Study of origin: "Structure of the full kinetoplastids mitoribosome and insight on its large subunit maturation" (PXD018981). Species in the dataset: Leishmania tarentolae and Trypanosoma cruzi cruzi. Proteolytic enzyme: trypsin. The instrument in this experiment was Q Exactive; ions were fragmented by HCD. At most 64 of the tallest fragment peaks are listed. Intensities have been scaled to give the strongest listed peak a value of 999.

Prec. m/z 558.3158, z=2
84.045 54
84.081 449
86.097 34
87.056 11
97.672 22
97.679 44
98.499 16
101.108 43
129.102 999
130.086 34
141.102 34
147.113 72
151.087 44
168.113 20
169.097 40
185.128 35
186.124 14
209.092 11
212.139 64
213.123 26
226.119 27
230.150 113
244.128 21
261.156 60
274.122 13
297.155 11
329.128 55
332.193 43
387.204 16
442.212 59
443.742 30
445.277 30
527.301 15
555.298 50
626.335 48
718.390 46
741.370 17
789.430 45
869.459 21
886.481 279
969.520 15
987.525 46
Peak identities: K-NH3 immonium at 84.081, L/I immonium at 86.097, N immonium at 87.056, a(1) at 101.108, y(1)-H2O at 129.102, y(1)-NH3 at 130.086, y(1) at 147.113, b(2)-H2O at 212.139, b(2)-NH3 at 213.123, b(2) at 230.150, y(2)-NH3 at 244.128, y(2) at 261.156, int(PAC(+57.02)) at 329.128, y(3) at 332.193, int(C(+57.02)LL) at 387.204, int(PAC(+57.02)L) at 442.212, y(8)++ at 443.742, y(4) at 445.277, int(PAC(+57.02)LL) at 555.298, int(PAC(+57.02)LLA) at 626.335, y(6) at 718.390, y(7) at 789.430, y(8)-NH3 at 869.459, y(8) at 886.481, b(9) at 969.520, y(9) at 987.525
Best candidate: KTPAC(+57.02)LLANK, probability 99%
Calculated mass: 1114.6169 Da
Error: +0.2 ppm
Matched intensity: 87%
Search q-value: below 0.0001
Protein match: GTP-binding protein-like protein (LtaPh_2602600, A0A640KJ98)
Position in protein: 242-251
Taxon: Leishmania tarentolae
Residues whose order the peaks leave open: C5-L6